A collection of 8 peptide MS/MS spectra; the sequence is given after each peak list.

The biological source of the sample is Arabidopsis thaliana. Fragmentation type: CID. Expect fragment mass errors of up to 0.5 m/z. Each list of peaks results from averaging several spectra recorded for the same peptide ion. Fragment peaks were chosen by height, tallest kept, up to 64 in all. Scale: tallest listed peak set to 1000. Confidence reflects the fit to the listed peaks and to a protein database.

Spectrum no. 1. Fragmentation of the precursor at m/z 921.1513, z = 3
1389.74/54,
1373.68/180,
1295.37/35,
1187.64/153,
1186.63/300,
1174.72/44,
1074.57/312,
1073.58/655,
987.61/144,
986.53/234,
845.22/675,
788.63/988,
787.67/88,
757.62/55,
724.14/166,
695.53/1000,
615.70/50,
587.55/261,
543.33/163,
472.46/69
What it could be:
1. [iTRAQ4plex]-QK[iTRAQ4plex]LQQC[Carbamidomethyl]VTDGELSDDNVAALLR - 90%
Order not shown by the fragments: Q1-V7, T8-D9, D14-V17, A19-R22
Annotated peaks: 695.53 b9^2+ | 788.63 b11^2+ | 845.22 b12^2+ | 1073.58 y10 | 1186.63 y11 | 587.55 b7^2+ | 986.53 y9 | 724.14 b10^2+ | 543.33 y5 | 1187.64 y11 13C | 987.61 y9 13C | 472.46 y4 | 1389.74 b9

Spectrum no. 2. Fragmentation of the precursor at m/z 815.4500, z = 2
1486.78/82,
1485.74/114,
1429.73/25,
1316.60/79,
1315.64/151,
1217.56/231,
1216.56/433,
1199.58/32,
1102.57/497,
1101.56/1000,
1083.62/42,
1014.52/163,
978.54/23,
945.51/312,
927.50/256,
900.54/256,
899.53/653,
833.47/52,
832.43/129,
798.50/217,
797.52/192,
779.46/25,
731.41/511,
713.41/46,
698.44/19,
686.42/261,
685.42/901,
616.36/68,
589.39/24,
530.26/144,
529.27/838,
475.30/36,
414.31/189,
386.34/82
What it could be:
1. [iTRAQ4plex]-GLVDSDTLPLNVSR - 99%
Order not shown by the fragments: G1-L2, P9-L10, N11-R14
Annotated peaks: 1101.56 y10 | 685.42 y6 | 529.27 b4 | 899.53 y8 | 731.41 b6 | 1102.57 y10 13C | 1216.56 y11 | 945.51 b8 | 686.42 y6 13C | 927.50 b8-18 | 900.54 y8 13C | 1217.56 y11 13C | 798.50 y7 | 414.31 b3 | 1014.52 y9 | 1315.64 y12 | 530.26 b4 13C | 832.43 b7 | 386.34 a3 | 1316.60 y12 13C | 616.36 b5 | 833.47 b7 13C | 713.41 b6-18 | 1083.62 y10-18 | 475.30 y4 | 1199.58 y11-17

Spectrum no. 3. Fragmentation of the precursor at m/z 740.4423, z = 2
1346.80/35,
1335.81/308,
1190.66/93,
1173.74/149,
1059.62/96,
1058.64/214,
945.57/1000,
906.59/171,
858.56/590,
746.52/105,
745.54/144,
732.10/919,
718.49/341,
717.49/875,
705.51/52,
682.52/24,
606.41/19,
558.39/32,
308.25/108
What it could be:
1. [iTRAQ4plex]-YNLSLGLGLNK[iTRAQ4plex] - 99%
Order not shown by the fragments: G6-K11
Annotated peaks: 945.57 y8 | 717.49 b5-18 | 858.56 y7 | 718.49 b5-18 13C | 1058.64 y9 | 745.54 y6 | 308.25 b1 | 1059.62 y9 13C | 558.39 y4-17

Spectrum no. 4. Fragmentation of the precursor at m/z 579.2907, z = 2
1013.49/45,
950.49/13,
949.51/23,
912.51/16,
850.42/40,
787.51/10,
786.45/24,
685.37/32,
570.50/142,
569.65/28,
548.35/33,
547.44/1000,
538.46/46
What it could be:
1. [iTRAQ4plex]-YTM[Oxidation]EINAR - 90%
Order not shown by the fragments: T2-E4, I5-N6, A7-R8
Annotated peaks: 570.50 p-18^2+ | 538.46 b3-18 | 850.42 y7 | 685.37 b4 | 912.51 b6

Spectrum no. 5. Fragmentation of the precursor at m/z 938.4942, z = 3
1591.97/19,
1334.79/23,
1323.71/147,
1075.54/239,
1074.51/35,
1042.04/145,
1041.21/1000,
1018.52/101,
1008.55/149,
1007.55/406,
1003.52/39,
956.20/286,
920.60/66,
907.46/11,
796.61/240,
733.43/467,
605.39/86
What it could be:
1. [iTRAQ4plex]-SK[iTRAQ4plex]FQEVPETGVTFGDVAGADQAK[iTRAQ4plex] - 85%
2. something unlisted - 15%
Order not shown by the fragments: S1-V6, P7-T9, G10-V11, V16-A17, G18-A19, D20-K23
Annotated peaks: 1041.21 b17^2+ | 733.43 y6 | 1007.55 b6 | 956.20 b15^2+ | 796.61 b12^2+ | 1075.54 y10 | 1008.55 b6 13C | 1323.71 y12 | 1018.52 y9 | 605.39 y4 | 1334.79 b9 | 1591.97 b12

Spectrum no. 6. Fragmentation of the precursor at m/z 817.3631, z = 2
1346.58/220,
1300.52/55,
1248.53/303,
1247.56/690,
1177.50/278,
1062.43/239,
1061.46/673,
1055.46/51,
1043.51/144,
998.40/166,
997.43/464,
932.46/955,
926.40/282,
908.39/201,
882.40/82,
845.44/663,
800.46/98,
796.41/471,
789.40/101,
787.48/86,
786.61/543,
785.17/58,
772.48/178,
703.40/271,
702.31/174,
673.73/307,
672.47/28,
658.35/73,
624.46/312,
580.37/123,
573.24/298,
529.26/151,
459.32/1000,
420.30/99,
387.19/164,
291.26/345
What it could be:
1. [iTRAQ4plex]-C[Pyro-carbamidomethyl]VADESHAGC[Carbamidomethyl]EK[iTRAQ4plex] - 99%
Order not shown by the fragments: A3-D4
Annotated peaks: 932.46 y7 | 1247.56 y10 | 1061.46 y8 | 845.44 y6 | 997.43 b8 | 291.26 y1 | 624.46 y10^2+ | 673.73 y11^2+ | 1248.53 y10 13C | 573.24 b4 | 926.40 b7 | 1062.43 y8 13C | 1346.58 y11 | 908.39 b7-18 | 702.31 b5 | 998.40 b8 13C | 387.19 b2 | 1043.51 y8-18 | 580.37 y3 | 789.40 b6 | 420.30 y2 | 672.47 b11^2+

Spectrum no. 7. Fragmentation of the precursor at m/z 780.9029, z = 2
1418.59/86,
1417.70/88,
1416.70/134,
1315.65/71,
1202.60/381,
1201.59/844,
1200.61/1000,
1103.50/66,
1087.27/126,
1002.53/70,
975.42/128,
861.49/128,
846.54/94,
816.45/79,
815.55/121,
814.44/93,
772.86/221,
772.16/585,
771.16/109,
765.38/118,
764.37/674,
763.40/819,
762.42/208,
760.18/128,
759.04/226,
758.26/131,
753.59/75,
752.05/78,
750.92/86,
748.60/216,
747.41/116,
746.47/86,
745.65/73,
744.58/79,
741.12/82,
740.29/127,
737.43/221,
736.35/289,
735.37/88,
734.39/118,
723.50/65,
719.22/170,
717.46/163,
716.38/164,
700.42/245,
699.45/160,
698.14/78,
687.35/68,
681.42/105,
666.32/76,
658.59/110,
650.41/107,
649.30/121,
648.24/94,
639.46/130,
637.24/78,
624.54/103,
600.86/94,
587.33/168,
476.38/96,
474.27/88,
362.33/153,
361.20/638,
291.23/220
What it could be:
1. [iTRAQ4plex]-TN[Deamidated]PTTSNPEVSIR - 99%
Order not shown by the fragments: T5-S6, P8-E9, V10-R13
Annotated peaks: 1200.61 y11 | 1201.59 y11 13C | 361.20 b2 | 772.16 p-18^2+ | 700.42 y6 | 362.33 b2 13C | 861.49 b7 | 747.41 b6 | 658.59 y12^2+ | 600.86 y11^2+ | 814.44 y7 | 474.27 y4 | 1315.65 y12 | 1002.53 y9 | 1103.50 y10

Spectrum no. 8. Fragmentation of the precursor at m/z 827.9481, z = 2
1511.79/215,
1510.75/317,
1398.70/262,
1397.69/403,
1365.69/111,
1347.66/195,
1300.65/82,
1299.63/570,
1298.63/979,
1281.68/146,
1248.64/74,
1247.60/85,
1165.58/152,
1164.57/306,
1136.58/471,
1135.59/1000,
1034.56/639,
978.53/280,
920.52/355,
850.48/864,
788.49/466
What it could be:
1. [iTRAQ4plex]-LVYTNDQGETVK[iTRAQ4plex] - 99%
Order not shown by the fragments: G8-E9, T10-K12
Annotated peaks: 1135.59 y9 | 1298.63 y10 | 850.48 b6 | 1034.56 y8 | 1299.63 y10 13C | 1136.58 y9 13C | 788.49 y6-17 | 1397.69 y11 | 920.52 y7 | 1164.57 b9 | 978.53 b7 | 1398.70 y11 13C | 1347.66 b11-17 | 1165.58 b9 13C | 1281.68 y10-17 | 1247.60 b10-18